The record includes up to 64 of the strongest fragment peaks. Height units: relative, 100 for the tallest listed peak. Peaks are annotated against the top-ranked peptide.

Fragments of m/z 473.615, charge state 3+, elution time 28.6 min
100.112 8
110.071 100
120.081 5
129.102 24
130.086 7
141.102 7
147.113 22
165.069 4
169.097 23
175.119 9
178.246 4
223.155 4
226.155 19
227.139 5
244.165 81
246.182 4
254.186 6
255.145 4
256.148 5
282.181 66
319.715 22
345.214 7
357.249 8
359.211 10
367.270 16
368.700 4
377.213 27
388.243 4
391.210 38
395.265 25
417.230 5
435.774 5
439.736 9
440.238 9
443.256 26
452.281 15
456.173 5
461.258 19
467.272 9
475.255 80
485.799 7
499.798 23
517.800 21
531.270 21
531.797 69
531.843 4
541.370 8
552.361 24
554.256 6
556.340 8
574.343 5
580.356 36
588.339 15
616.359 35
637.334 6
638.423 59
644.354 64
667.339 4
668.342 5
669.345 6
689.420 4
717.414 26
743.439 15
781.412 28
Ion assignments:
110.071	immonium H
129.102	y1-H2O
130.086	y1-NH3
141.102	internal PA-CO
147.113	y1
169.097	internal PA
226.155	y2-H2O
227.139	y2-NH3
244.165	y2
282.181	internal PAL
319.715	y6++
357.249	y3
388.243	y7++
391.210	b6++
395.265	internal PALL
417.230	b3
439.736	b7++
440.238	b7++ 13C
452.281	p-CH4SO+++
467.272	b4-CH4SO
475.255	b8++
531.270	b4
531.797	b9++
541.370	y5
580.356	b5-CH4SO
588.339	b10++
616.359	a5
638.423	y6
644.354	b5
717.414	b6-CH4SO
781.412	b6
Plausible peptides:
- RM[Oxidation]INLHPALLPK (very strong)
Mods: oxidation on M2
Formula: C64H111N19O15S
Matched intensity: 75%
Cleavages seen: 9 of 11
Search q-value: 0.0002
Protein match: Phosphoribosylglycinamide formyltransferase (purN, A0A246EX91)
Residues: 99-110
Precursor neutral mass: 1417.823 Da

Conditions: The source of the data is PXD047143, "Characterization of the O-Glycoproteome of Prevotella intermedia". Sample organism: Prevotella intermedia ATCC 25611 = DSM 20706. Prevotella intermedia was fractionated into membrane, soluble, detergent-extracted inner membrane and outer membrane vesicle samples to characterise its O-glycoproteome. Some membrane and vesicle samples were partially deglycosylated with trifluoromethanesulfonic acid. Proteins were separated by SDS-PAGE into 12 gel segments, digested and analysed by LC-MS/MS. Recorded for this sample: strain: ATCC 25611. The protease here was trypsin. Instrument = Orbitrap Fusion Lumos; fragmentation = HCD.